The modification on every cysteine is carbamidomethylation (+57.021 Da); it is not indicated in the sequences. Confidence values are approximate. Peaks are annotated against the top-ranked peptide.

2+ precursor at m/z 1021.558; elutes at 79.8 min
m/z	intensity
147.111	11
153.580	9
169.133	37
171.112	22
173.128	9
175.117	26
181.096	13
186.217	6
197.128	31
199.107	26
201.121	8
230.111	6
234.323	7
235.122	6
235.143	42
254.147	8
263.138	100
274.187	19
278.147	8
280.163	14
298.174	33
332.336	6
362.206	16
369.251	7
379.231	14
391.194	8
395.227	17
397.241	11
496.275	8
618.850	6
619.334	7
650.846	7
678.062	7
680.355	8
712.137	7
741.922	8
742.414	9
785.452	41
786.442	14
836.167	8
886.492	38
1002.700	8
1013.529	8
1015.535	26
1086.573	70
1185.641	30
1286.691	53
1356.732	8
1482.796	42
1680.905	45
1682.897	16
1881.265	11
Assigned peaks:
y1: 175.117
y2: 274.187
y7: 785.452
y8: 886.492
y9: 1015.535
y10: 1086.573
y11: 1185.641
y12: 1286.691
y14: 1482.796
y16: 1680.905
b2: 263.138
b3: 362.206
a2: 235.143
int VP-CO: 169.133
int VA: 171.112
int VT-CO: 173.128
int PT-H2O: 181.096
int VP: 197.128
int PT: 199.107
int VT: 201.121
int VPT-H2O: 280.163
int VPT: 298.174
int VPTP: 395.227
int PVTV: 397.241
int PTPVT: 496.275
Top hit: VYVPTPVTVAETPTLAEVR (99%)
Formula: C93H152N22O29
Calculated monoisotopic mass: 2041.1096 Da
Matched intensity: 77%
Cleavages seen: 11 of 18
Protein: PilZ domain-containing protein (NITMOv2_3417, A0A0K2GG24)
Precursor neutral mass: 2041.101 Da

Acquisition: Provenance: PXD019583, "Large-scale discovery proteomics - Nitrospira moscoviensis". The origin of the sample is Nitrospira moscoviensis. Sample conditions: run type: fraction series; strain: M-1; genome: NZ_CP011801.1; material: cells; medium: NOB mineral salts medium with nitrite; setting: membrane bioreactor, steady state; extract: soluble protein fraction, high pH reversed-phase fractionated; fraction: high pH fraction 6. The proteins were cleaved with trypsin. MS used: Q Exactive.